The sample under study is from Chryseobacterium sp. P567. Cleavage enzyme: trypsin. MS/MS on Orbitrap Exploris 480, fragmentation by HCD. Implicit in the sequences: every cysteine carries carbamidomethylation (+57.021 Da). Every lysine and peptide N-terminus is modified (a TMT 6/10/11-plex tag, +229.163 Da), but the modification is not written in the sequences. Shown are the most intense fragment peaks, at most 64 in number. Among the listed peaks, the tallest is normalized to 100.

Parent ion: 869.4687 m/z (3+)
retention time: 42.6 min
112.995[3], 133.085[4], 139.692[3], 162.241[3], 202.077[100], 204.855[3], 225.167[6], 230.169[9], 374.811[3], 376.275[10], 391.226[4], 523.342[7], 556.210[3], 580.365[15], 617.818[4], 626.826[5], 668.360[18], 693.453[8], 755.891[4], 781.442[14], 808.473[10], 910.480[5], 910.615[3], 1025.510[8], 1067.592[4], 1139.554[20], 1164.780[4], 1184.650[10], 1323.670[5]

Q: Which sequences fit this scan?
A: GAYFIEDNIAVGGYVDLGFK
Confidence: confident, 99%
Runners-up: none

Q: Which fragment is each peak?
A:
ion	m/z
intact tag	230.169
y1+	376.275
y2+	523.342
y3+	580.365
b4+	668.360
y4+	693.453
b5+	781.442
y5+	808.473
b6+	910.480
b7+	1025.510
b8+	1139.554
y9+	1184.650
b10+	1323.670

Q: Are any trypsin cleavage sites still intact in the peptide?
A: None present.